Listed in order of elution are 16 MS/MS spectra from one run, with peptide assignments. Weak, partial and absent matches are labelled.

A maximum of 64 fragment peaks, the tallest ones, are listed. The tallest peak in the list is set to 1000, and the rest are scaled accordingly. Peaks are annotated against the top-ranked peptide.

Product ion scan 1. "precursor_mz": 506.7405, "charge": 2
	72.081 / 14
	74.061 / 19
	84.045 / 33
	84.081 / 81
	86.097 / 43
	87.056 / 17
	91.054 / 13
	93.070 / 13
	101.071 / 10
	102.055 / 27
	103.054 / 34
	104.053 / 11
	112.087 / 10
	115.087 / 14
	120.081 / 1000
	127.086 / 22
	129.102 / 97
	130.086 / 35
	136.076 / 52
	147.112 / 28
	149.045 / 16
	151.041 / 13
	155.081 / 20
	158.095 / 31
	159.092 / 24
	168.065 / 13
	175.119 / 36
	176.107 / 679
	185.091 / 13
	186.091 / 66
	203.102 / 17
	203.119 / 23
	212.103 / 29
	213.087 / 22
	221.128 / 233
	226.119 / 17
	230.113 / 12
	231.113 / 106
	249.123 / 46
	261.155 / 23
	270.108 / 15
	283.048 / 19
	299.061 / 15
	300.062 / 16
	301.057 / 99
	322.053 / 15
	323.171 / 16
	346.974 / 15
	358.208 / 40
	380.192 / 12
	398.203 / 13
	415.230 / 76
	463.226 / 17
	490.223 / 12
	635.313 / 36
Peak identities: {"y1": 147.112, "y2": 261.155, "y3": 358.208, "y4": 415.230, "y6": 635.313, "b2": 249.123, "y1-H2O": 129.102, "y1-NH3": 130.086, "y4-NH3": 398.203, "b2-H2O": 231.113, "a2": 221.128, "GP-CO internal": 127.086, "GP internal": 155.081, "PN internal": 212.103, "imm. T": 74.061, "imm. E-H2O": 84.045, "imm. K-NH3": 84.081, "imm. N": 87.056, "imm. E": 102.055, "imm. F": 120.081, "imm. Y": 136.076}
Likeliest peptide: FTEGYGPNK
Conf.: 99%
Other candidates: none close

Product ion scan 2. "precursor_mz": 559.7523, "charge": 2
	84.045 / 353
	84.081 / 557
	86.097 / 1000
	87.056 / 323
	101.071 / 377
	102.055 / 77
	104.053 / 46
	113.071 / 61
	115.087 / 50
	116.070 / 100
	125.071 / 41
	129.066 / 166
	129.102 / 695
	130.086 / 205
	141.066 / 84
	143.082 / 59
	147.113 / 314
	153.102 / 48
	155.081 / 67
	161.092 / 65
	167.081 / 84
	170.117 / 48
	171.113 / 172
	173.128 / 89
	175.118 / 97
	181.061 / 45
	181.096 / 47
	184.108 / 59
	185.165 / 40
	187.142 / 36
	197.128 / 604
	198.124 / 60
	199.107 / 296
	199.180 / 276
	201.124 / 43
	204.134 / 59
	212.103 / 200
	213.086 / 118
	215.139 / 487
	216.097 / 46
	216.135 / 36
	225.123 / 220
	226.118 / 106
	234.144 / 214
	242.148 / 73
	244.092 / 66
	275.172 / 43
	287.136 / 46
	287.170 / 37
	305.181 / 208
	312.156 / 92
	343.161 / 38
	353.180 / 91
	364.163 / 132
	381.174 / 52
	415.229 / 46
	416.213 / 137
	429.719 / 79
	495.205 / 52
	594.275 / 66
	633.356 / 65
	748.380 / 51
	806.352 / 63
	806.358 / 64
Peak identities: {"y1": 147.113, "y3": 364.163, "y4": 495.205, "y5": 594.275, "y7": 806.352, "b2": 199.107, "y1-H2O": 129.102, "y1-NH3": 130.086, "b2-H2O": 181.096, "a2": 171.113, "imm. K-NH3": 84.081, "imm. N": 87.056, "imm. M": 104.053}
Likeliest peptide: TPNPDVMCNK
Conf.: 90%
Other candidates: none close

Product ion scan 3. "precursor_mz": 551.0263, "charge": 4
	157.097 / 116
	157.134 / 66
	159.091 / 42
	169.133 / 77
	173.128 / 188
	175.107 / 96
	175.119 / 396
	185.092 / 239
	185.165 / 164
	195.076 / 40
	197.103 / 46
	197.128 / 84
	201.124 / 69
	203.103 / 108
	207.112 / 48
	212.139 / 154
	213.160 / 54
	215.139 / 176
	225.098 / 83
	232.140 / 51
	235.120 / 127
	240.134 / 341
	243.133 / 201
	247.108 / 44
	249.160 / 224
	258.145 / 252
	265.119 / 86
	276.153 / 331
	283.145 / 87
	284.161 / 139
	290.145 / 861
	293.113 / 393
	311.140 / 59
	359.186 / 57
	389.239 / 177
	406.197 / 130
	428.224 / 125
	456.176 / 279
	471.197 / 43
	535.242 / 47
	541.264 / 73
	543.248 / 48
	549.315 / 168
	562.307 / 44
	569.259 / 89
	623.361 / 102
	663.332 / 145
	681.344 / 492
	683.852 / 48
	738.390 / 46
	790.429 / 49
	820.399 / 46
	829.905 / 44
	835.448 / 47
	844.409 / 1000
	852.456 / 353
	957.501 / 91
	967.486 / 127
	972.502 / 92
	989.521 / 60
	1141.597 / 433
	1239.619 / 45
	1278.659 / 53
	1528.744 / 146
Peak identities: {"y1": 175.119, "y2": 290.145, "y6²⁺": 359.186, "y10": 1141.597, "y11": 1278.659, "y13": 1528.744, "b2": 203.103, "y5-H2O": 543.248, "y14-H2O²⁺": 820.399, "b2-H2O": 185.092, "b3-H2O": 284.161, "a2": 175.107, "DRVG internal": 428.224, "LEEY internal": 535.242}
Likeliest peptide: TTVLEEYSHPVLDRVGDDR
Conf.: 90%
Other candidates: none close

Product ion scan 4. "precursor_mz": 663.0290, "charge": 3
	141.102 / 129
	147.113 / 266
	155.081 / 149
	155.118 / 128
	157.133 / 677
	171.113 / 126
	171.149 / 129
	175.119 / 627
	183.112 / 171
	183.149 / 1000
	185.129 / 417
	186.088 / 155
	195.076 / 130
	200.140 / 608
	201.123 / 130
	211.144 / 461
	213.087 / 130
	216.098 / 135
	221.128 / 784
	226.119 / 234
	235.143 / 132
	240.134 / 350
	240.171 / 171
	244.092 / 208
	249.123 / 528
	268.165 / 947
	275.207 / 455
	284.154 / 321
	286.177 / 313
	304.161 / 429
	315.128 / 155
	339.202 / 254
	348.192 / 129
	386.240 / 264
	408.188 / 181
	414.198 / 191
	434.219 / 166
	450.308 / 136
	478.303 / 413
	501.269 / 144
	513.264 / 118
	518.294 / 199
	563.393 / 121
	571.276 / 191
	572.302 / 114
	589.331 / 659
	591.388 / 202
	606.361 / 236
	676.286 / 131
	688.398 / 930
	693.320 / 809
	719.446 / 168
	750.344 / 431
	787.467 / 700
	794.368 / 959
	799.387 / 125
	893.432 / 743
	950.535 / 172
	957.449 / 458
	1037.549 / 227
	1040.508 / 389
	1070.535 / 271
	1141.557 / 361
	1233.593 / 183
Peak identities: {"y1": 147.113, "y2": 275.207, "y4": 518.294, "y5": 589.331, "y6": 688.398, "y7": 787.467, "y8": 950.535, "b2": 211.144, "b5": 478.303, "b6": 591.388, "b7": 719.446, "b10": 1037.549, "y3-H2O": 386.240, "y4-NH3": 501.269, "y5-NH3": 572.302, "a2": 183.149, "a5": 450.308, "a6": 563.393, "PLG internal": 268.165, "ANE internal": 315.128, "PIQ internal": 339.202, "VANE internal": 414.198, "PLGPIQ internal": 606.361}
Likeliest peptide: IPLGPIQTNCYVVANEKK
Conf.: 99%
Other candidates: none close
Probable second peptide in the scan: AITFVTPYEER (2+, m/z 663.34): y1 175.119, b2 185.129, b3 286.177, y2 304.161, y5 693.320, y6 794.368, y7 893.432, y8 1040.508, y9 1141.557

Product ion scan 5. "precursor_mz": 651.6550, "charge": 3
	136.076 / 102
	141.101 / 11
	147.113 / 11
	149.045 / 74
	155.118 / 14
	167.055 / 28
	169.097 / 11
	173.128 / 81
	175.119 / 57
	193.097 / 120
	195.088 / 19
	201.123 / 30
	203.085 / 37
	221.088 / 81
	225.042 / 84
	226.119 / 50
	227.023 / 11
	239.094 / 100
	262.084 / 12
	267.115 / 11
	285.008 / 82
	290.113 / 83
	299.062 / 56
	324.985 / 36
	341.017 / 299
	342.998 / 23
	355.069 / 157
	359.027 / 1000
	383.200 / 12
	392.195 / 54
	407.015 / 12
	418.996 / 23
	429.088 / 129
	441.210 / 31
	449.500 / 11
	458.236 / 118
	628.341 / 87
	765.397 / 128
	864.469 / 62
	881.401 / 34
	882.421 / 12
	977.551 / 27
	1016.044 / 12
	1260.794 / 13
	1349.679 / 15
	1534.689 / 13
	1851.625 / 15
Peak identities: {"y1": 175.119, "y4": 458.236, "y6": 628.341, "y7": 765.397, "y7²⁺": 383.200, "y8": 864.469, "y9": 977.551, "y12": 1349.679, "y4-NH3": 441.210, "b3-H2O": 226.119, "b18-NH3²⁺": 881.401}
Likeliest peptide: GSVCASVNEELVHGIPGER
Conf.: 90%
Other candidates: none close

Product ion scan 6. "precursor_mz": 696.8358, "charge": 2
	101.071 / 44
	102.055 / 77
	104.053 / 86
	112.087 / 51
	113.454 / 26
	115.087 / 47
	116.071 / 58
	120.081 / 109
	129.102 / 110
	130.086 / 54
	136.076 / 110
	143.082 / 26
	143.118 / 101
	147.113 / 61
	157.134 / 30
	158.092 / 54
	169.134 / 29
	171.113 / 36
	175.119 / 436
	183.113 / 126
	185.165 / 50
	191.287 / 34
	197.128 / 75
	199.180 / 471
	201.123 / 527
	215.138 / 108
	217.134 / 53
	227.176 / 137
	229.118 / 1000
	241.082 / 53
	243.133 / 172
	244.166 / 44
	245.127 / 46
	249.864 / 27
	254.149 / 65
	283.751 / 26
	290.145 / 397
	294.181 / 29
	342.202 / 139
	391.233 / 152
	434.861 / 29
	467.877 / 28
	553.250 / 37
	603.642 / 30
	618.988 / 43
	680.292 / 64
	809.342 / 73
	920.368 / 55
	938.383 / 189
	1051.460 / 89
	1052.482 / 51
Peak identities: {"y1": 175.119, "y2": 290.145, "y5": 680.292, "y6": 809.342, "y7": 938.383, "y8": 1051.460, "b2": 229.118, "b3": 342.202, "y1-NH3": 158.092, "y7-H2O": 920.368, "a2": 201.123, "LL-CO internal": 199.180, "EL-CO internal": 215.138, "LL internal": 227.176, "EL internal": 243.133, "imm. Q": 101.071, "imm. E": 102.055, "imm. R-NH3": 112.087, "imm. F": 120.081}
Likeliest peptide: VELLEEQFDDR
Conf.: 99%
Other candidates: none close

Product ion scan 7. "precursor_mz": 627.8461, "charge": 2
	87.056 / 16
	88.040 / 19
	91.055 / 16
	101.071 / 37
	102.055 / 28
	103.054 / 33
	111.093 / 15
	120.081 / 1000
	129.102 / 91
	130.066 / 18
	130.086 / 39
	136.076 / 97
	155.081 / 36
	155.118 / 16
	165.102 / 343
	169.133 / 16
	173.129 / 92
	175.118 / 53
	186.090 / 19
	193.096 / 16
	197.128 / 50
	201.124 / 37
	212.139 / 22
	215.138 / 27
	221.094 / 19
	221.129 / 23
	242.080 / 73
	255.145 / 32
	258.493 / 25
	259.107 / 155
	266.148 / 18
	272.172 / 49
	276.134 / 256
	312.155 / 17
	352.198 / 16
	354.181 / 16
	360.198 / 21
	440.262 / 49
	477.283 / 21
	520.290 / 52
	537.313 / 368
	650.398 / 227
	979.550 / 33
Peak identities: {"y1": 175.118, "y2": 272.172, "y4": 440.262, "y5": 537.313, "y6": 650.398, "y9": 979.550, "b2": 276.134, "y2-NH3": 255.145, "y5-NH3": 520.290, "b2-NH3": 259.107, "LT-H2O internal": 197.128, "LT internal": 215.138, "PPA internal": 266.148, "imm. D": 88.040, "imm. Q": 101.071, "imm. F": 120.081}
Likeliest peptide: FQLTDIPPAPR
Conf.: 99%
Other candidates: none close

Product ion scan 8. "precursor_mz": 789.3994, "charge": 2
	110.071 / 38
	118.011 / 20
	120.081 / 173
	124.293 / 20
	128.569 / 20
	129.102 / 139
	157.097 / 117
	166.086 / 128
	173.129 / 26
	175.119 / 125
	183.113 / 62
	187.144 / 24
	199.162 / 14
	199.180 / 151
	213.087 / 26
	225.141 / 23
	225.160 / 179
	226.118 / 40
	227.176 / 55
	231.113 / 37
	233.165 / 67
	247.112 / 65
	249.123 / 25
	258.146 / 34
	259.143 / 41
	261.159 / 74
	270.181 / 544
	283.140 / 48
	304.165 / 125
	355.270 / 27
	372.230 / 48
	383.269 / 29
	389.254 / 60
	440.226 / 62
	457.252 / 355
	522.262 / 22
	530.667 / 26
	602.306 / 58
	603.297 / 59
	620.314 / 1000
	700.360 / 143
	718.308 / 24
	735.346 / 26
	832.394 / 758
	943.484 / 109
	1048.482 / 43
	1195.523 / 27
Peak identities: {"y1": 175.119, "y4": 457.252, "y5": 620.314, "y6": 735.346, "y7": 832.394, "b2": 157.097, "b3": 270.181, "b4": 383.269, "y4-NH3": 440.226, "a2": 129.102, "a4": 355.270, "II-CO internal": 199.180, "DP internal": 213.087, "II internal": 227.176, "FT-H2O internal": 231.113, "IF-CO internal": 233.165, "FT internal": 249.123, "IF internal": 261.159, "PGQ internal": 283.140, "imm. F": 120.081}
Likeliest peptide: GVIIFTDPDYPGQR
Conf.: 99%
Other candidates: none close

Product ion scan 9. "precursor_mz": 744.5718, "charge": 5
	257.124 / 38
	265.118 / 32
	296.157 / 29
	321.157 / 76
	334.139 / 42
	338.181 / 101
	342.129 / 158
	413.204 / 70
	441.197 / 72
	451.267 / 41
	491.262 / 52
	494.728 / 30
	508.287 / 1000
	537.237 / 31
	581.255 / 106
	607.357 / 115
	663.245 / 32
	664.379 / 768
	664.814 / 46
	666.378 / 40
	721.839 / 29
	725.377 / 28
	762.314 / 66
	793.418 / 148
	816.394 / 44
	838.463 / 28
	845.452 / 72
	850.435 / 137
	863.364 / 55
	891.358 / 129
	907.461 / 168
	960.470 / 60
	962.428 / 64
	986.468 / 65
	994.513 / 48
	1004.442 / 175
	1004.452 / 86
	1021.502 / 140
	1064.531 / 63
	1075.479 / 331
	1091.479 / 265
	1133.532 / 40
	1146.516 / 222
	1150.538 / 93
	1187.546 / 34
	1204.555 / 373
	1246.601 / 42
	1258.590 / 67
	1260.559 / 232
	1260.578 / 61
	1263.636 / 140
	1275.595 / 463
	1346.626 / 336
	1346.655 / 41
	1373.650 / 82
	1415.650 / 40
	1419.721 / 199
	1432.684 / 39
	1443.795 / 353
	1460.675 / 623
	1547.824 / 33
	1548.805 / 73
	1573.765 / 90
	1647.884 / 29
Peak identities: {"y2": 338.181, "y3": 451.267, "y4": 508.287, "y5": 607.357, "y6": 664.379, "y7": 793.418, "y8": 850.435, "y9": 907.461, "y10": 1021.502, "y11": 1150.538, "y12": 1263.636, "y14": 1419.721, "y15": 1547.824, "y19²⁺": 994.513, "b8": 863.364, "b9": 962.428, "b10": 1091.479, "b11": 1204.555, "b12": 1275.595, "b13": 1346.626, "b14": 1460.675, "b15": 1573.765, "y2-NH3": 321.157, "y4-NH3": 491.262, "y11-NH3": 1133.532, "y12-NH3": 1246.601, "y21-H2O²⁺": 1064.531, "b10-H2O²⁺": 537.237, "b13-H2O²⁺": 664.814, "b14-H2O²⁺": 721.839, "a14": 1432.684, "AAN internal": 257.124, "PED internal": 342.129, "PEDV internal": 441.197}
Likeliest peptide: TVSADDHHVELAANIGTPEDVKGVLENGGEGVGLYR
Conf.: 99%
Other candidates: none close

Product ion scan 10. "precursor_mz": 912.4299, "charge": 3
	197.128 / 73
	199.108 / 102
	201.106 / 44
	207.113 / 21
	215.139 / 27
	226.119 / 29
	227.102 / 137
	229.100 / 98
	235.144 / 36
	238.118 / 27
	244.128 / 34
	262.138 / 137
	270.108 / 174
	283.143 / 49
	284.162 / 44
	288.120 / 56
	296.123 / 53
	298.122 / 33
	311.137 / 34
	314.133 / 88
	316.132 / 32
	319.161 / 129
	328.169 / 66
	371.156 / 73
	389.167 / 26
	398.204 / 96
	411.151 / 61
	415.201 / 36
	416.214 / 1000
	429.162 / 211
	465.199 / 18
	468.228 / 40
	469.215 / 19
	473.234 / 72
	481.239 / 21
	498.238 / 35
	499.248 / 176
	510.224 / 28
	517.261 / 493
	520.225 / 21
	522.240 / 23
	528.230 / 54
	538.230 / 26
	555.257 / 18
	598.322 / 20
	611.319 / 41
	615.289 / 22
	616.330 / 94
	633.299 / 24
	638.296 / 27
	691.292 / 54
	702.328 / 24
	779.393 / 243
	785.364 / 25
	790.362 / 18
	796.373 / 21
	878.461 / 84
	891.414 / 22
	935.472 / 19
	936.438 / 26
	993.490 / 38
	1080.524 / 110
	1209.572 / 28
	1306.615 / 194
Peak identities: {"y2": 262.138, "y3": 319.161, "y4": 416.214, "y5": 517.261, "y6": 616.330, "y7": 779.393, "y8": 878.461, "y9": 993.490, "y10": 1080.524, "y11": 1209.572, "y12": 1306.615, "b2": 215.139, "y2-H2O": 244.128, "y4-H2O": 398.204, "y5-H2O": 499.248, "y6-H2O": 598.322, "b2-H2O": 197.128, "b3-H2O": 284.162, "b6-H2O": 611.319, "TP internal": 199.108, "PM-CO internal": 201.106, "PE internal": 227.102, "PM internal": 229.100, "PGD internal": 270.108, "FY-CO internal": 283.143, "SPE-H2O internal": 296.123, "SPM-H2O internal": 298.122, "FY internal": 311.137, "SPE internal": 314.133, "SPM internal": 316.132, "PMV internal": 328.169, "TPGD internal": 371.156, "SPMV internal": 415.201, "PESD internal": 429.162, "SDVY internal": 465.199, "PESDV internal": 528.230, "PESDVY internal": 691.292}
Likeliest peptide: ITSPMVGTFYASSSPESDVYVTPGDK
Conf.: 90%
Other candidates: none close

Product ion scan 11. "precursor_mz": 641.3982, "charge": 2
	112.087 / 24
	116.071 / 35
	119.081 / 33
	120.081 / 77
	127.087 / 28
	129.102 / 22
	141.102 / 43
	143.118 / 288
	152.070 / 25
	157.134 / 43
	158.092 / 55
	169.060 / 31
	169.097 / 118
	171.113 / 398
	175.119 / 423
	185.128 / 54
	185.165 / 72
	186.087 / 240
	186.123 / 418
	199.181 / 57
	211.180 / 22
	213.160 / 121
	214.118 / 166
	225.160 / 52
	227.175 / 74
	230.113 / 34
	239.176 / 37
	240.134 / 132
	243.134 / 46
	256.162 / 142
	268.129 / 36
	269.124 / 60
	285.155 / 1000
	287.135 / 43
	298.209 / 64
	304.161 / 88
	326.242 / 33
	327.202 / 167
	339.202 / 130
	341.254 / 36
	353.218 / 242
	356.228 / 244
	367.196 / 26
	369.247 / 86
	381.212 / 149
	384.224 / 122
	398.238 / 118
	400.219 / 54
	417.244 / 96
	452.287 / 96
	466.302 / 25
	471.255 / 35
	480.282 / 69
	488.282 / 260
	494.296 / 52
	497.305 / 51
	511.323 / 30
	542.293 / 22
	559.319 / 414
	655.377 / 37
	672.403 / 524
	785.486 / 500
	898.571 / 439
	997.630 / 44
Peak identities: {"y1": 175.119, "y2": 304.161, "y3": 417.244, "y4": 488.282, "y5": 559.319, "y6": 672.403, "y7": 785.486, "y8": 898.571, "y9": 997.630, "b2": 171.113, "b3": 285.155, "b4": 384.224, "b5": 497.305, "y1-NH3": 158.092, "y2-NH3": 287.135, "y3-NH3": 400.219, "y4-NH3": 471.255, "y5-NH3": 542.293, "y6-NH3": 655.377, "b3-NH3": 268.129, "b4-NH3": 367.196, "b5-NH3": 480.282, "a2": 143.118, "a4": 356.228, "LA-CO internal": 157.134, "LA internal": 185.128, "VL-CO internal": 185.165, "AN internal": 186.087, "NV-CO internal": 186.123, "LI-CO internal": 199.181, "VL internal": 213.160, "NV internal": 214.118, "LI internal": 227.175, "LE internal": 243.134, "ILA internal": 298.209, "VLI internal": 326.242, "NVL internal": 327.202, "ILAA internal": 369.247, "ANVL internal": 398.238, "imm. R-NH3": 112.087}
Likeliest peptide: VANVLILAALER
Conf.: 99%
Other candidates: none close

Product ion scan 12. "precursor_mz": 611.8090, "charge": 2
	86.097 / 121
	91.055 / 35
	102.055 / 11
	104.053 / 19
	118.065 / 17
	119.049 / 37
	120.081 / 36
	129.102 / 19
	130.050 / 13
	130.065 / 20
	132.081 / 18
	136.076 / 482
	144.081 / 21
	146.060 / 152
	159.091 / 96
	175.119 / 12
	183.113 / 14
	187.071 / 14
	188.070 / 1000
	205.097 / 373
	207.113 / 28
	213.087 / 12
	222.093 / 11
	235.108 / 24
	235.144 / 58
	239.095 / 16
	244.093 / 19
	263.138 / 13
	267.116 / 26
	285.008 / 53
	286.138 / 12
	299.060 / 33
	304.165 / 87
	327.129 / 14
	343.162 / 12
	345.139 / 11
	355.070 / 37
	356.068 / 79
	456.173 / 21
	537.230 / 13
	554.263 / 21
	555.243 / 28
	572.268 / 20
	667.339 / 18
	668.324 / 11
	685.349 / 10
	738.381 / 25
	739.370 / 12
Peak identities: {"y1": 205.097, "y2": 304.165, "b6": 572.268, "b7": 685.349, "b2-NH3": 213.087, "b4-NH3": 327.129, "b5-NH3": 456.173, "b6-H2O": 554.263, "b6-NH3": 555.243, "b7-H2O": 667.339, "b7-NH3": 668.324, "b8-H2O": 738.381, "b8-NH3": 739.370, "GE internal": 187.071, "AY-CO internal": 207.113, "AY internal": 235.108, "YV-CO internal": 235.144, "GGE internal": 244.093, "YV internal": 263.138, "GEV internal": 286.138, "GGEV internal": 343.162, "TGGE internal": 345.139, "imm. L/I": 86.097, "imm. E": 102.055, "imm. Y": 136.076, "imm. W": 159.091}
Likeliest peptide: QTGGEVLAYVW
Conf.: 90%
Other candidates: none close

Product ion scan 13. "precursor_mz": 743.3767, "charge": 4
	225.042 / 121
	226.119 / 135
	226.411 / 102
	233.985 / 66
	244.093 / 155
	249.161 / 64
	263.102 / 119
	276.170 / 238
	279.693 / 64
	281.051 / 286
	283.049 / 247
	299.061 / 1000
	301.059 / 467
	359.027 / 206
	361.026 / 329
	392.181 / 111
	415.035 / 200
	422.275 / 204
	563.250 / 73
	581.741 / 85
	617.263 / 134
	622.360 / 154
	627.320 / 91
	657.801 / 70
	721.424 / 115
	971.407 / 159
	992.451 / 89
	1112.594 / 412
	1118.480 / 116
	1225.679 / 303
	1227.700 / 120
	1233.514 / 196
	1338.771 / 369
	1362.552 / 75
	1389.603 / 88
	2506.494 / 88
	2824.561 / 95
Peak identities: {"y3": 422.275, "y5": 622.360, "y6": 721.424, "y9": 1112.594, "y10": 1225.679, "y11": 1338.771, "b3-H2O": 226.119, "b12-H2O²⁺": 563.250, "AGD internal": 244.093, "IDY internal": 392.181}
Likeliest peptide: ATAGDNRLGGDDFDQVIIDYLVAEFKK
Conf.: 60%
Other candidates: another sequence or form, 40%

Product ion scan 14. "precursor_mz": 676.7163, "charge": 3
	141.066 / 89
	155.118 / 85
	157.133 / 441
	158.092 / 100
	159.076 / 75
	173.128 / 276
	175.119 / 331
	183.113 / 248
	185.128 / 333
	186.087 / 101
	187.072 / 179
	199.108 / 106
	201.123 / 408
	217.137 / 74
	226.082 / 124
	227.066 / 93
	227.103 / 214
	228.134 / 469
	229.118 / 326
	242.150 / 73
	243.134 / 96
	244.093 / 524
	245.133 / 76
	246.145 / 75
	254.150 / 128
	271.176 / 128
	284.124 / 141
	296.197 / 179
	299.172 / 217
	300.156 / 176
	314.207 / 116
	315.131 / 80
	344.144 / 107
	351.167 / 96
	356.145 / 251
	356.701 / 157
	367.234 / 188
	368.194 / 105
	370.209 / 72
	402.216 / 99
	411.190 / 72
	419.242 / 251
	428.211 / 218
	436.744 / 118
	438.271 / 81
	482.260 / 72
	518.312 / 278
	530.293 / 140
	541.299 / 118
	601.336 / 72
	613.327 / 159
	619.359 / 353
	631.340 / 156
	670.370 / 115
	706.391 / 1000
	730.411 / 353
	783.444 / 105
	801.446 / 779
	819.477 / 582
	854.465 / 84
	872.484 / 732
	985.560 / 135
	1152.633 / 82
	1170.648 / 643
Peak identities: {"y2": 246.145, "b6": 530.293, "b7": 631.340, "b8": 730.411, "b9": 801.446, "b10": 872.484, "b10²⁺": 436.744, "b11": 985.560, "b13": 1170.648, "y2-H2O": 228.134, "y2-NH3": 229.118, "y3-NH3": 344.144, "b7-H2O": 613.327, "b8-H2O²⁺": 356.701, "b10-H2O": 854.465, "b12-H2O²⁺": 541.299, "b13-H2O": 1152.633, "VAA internal": 242.150, "ISI-H2O internal": 296.197, "ALN internal": 299.172, "LAD internal": 300.156, "ISI internal": 314.207, "ADQ internal": 315.131, "AALN internal": 370.209}
Likeliest peptide: KGGSTVTVAALNAISILADQV
Conf.: 90%
Other candidates: none close
Probable second peptide in the scan: ALQDILEEVKGTPEEMVISTVMLR (4+, m/z 676.11): y1 175.119, b2 185.128, y3 419.242, b4 428.211, y4 518.312, y5 619.359, y6 706.391, y7 819.477

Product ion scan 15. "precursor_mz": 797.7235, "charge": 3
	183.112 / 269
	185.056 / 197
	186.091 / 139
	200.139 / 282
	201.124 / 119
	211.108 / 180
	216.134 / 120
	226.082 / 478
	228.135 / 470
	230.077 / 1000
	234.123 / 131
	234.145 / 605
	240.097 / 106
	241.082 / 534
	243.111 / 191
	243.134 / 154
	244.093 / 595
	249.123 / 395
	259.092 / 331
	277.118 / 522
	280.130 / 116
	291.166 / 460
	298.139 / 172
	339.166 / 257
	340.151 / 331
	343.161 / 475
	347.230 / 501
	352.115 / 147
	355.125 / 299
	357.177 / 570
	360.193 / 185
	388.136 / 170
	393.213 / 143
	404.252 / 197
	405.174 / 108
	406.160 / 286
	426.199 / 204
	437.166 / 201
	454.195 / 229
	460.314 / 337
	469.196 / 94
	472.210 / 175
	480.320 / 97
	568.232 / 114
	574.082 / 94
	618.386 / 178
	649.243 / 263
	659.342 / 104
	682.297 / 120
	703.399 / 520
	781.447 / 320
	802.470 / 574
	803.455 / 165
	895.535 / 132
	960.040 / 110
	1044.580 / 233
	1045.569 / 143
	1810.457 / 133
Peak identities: {"y2": 234.145, "y3": 347.230, "y4": 460.314, "y6": 703.399, "y7": 802.470, "y9": 1044.580, "b2": 277.118, "b3": 406.160, "b5": 649.243, "y2-H2O": 216.134, "a2": 249.123, "NEI-H2O internal": 339.166, "NEI internal": 357.177, "EEE internal": 388.136}
Likeliest peptide: FEEQDVEEEVLNQVNEILSK
Conf.: 90%
Other candidates: none close
Probable second peptide in the scan: DNLENILYTLIGSK (2+, m/z 796.93): b2 230.077, y3 291.166, b3 343.161, y4 404.252, y6 618.386, y7 781.447

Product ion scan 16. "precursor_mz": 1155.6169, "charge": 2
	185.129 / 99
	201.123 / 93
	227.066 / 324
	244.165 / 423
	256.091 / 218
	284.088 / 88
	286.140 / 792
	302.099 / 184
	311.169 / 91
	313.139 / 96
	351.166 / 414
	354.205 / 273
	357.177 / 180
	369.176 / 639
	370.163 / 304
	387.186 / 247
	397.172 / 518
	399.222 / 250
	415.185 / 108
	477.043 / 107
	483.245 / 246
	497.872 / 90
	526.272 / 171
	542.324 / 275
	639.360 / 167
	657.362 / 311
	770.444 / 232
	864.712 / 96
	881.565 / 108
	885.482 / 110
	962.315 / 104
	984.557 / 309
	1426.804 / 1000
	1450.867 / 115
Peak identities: {"y2": 244.165, "y5": 542.324, "y6": 657.362, "y7": 770.444, "y9": 984.557, "y13": 1426.804, "b3": 302.099, "b4": 415.185, "b2-H2O": 227.066, "b3-H2O": 284.088, "b4-H2O": 397.172, "a4": 387.186, "LA internal": 185.129, "DGI internal": 286.140, "GDLA internal": 357.177}
Likeliest peptide: EDGILGDLAPTMLTLLDVAQPK
Conf.: 90%
Other candidates: none close

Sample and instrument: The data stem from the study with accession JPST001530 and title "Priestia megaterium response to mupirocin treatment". The material is from Priestia megaterium NBRC 15308 = ATCC 14581. The sample: strain: NBRC 15308 (ATCC 14581). The peptides result from digestion with trypsin. Measurements were performed with Q Exactive as the instrument.